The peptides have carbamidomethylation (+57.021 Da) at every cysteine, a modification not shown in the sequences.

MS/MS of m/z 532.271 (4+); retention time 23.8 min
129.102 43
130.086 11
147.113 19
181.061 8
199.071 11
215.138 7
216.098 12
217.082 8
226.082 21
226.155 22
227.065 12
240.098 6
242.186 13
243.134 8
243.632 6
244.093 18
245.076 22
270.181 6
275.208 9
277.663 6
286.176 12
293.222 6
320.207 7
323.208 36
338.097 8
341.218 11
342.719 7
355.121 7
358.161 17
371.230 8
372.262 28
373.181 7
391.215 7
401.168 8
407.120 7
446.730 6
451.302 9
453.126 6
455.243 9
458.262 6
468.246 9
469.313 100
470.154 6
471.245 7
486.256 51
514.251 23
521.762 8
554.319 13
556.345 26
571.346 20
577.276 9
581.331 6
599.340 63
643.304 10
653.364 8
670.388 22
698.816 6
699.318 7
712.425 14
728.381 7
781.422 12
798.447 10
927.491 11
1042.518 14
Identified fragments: y1 at 147.113, y2 at 275.208, y3 at 372.262, y4 at 469.313, y5 at 556.345, y6 at 670.388, y7 at 798.447, y8 at 927.491, y9 at 1042.518, y9^2 at 521.762, y11^2 at 643.304, b2 at 242.186, b3 at 371.230, b4 at 486.256, b4^2 at 243.632, b5 at 599.340, b6 at 712.425, y1-18 at 129.102, y1-17 at 130.086, y4-18 at 451.302, y6-17 at 653.364, y7-17 at 781.422, y7-17^2 at 391.215, y8-18^2 at 455.243, y10-18^2 at 577.276, y12-18^2 at 698.816, y12-17^2 at 699.318, b4-18 at 468.246, b5-18 at 581.331, a4 at 458.262, a5 at 571.346, int. LE-28 at 215.138, int. EN-28 at 216.098, int. ED-28 at 217.082, int. EN-18 at 226.082, int. PK at 226.155, int. ED-18 at 227.065, int. LE at 243.134, int. EN at 244.093, int. ED at 245.076, int. PPK at 323.208, int. EDI at 358.161, int. EDIL at 471.245
Sequence: LKEDILENEDEQNSPPKK
P(correct): 99%
Alternatives: none found
Modifications: none
Calculated monoisotopic mass: 2125.0539 Da
Intensity explained: 81%
Residues whose order the peaks leave open: L1-K2, N8-E9

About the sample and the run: Sample details: run type: standard. MS/MS fragmentation: HCD. No biological sample was used; the peptides were synthesised.